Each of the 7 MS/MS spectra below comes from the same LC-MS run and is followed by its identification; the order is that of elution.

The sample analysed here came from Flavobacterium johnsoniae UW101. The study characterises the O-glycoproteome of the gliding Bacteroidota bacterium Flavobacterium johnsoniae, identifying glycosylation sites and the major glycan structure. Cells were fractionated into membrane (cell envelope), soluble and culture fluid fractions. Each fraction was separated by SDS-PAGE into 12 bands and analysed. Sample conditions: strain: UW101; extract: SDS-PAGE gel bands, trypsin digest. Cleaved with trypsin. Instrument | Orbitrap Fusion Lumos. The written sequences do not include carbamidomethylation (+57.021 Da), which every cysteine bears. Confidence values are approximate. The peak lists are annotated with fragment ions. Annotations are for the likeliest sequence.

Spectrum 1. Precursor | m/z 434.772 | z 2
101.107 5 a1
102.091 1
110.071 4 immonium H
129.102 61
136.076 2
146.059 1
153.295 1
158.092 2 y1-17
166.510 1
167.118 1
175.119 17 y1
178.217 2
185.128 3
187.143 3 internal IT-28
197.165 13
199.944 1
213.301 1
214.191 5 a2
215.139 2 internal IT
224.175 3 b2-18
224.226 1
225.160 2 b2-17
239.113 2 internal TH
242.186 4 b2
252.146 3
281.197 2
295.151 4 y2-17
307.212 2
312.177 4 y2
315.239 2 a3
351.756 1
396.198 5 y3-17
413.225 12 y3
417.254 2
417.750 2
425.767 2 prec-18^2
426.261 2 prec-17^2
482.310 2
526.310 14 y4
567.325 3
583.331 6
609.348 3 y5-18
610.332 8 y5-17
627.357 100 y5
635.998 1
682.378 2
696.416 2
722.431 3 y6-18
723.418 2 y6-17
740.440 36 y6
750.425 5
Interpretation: KITITHR (99%)
Monoisotopic mass: 867.5290 Da

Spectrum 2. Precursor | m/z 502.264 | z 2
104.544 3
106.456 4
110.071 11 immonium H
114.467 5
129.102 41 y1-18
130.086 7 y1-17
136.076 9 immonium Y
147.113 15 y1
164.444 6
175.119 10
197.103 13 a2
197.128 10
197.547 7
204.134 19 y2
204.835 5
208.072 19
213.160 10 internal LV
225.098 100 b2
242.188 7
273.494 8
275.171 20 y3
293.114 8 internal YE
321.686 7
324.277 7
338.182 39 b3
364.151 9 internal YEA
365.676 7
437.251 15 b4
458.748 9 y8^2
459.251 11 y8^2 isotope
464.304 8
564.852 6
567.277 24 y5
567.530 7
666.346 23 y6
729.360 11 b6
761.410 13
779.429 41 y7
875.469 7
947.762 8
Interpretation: SHLVYEAGK (99%)
Monoisotopic mass: 1002.5134 Da

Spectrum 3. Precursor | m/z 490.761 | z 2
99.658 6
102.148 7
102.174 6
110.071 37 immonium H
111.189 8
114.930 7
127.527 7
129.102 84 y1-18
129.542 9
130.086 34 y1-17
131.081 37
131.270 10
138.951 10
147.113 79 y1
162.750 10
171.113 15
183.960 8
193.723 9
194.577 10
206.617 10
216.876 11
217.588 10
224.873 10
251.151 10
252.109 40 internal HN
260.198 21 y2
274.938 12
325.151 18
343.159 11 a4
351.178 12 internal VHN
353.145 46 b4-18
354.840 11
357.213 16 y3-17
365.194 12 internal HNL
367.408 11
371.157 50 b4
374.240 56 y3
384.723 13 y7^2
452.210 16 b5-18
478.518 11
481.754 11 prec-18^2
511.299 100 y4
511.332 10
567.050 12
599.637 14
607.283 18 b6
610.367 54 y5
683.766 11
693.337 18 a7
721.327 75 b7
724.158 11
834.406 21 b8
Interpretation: [Gln->pyro-Glu]-QTGTVHNLK (99%)
Monoisotopic mass: 979.5087 Da

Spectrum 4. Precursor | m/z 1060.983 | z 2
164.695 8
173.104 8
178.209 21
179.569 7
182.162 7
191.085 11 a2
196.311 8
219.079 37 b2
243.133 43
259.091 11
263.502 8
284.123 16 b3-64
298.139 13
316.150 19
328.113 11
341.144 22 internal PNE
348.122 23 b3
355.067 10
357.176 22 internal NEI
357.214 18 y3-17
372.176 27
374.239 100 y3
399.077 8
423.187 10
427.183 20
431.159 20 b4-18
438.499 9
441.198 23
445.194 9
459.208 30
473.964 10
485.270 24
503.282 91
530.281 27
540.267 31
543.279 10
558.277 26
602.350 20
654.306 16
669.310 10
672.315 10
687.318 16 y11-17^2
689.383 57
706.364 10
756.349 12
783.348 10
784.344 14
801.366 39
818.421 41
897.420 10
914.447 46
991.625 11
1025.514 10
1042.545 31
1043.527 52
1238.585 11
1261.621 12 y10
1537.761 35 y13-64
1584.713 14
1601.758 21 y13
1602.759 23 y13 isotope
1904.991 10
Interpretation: M[Oxidation]AETAPNEIQQQM[Oxidation]QDNIK (90%)
Monoisotopic mass: 2119.9514 Da

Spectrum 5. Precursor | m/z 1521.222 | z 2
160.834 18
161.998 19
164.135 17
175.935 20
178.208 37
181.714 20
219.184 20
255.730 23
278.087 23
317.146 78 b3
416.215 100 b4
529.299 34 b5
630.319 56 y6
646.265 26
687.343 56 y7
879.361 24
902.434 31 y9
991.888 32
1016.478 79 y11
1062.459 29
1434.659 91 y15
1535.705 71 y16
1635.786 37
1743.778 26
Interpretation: TSQVLPMNASYNTVTGPTYGGNTGPGQNSK (90%)
Monoisotopic mass: 3040.4196 Da

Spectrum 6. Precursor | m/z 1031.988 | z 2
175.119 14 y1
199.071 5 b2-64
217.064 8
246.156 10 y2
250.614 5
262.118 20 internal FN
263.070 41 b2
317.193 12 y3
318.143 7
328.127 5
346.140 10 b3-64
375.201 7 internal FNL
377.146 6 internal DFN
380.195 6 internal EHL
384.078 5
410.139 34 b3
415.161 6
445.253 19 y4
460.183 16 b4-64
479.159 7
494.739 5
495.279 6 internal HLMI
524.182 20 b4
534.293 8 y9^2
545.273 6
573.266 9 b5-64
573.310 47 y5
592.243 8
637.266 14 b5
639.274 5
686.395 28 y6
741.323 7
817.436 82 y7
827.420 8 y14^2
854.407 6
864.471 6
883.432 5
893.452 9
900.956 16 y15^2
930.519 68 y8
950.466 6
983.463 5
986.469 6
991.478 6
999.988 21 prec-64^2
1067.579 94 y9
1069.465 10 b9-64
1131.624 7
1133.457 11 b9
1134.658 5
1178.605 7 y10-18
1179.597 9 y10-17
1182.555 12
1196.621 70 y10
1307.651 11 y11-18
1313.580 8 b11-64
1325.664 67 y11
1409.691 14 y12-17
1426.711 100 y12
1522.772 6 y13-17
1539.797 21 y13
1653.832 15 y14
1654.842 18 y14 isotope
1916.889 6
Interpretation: M[Oxidation]DFNLTEEHLMIQQAAR (99%)
Monoisotopic mass: 2061.9612 Da

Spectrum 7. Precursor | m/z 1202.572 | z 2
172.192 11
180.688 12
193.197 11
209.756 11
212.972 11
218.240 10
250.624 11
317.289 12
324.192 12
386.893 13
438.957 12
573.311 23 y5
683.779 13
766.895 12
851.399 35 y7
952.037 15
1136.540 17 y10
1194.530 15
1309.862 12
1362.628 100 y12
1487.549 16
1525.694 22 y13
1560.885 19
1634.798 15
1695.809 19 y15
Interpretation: YTLTETGLYPEGIDYDLNNGR (90%)
Monoisotopic mass: 2403.1230 Da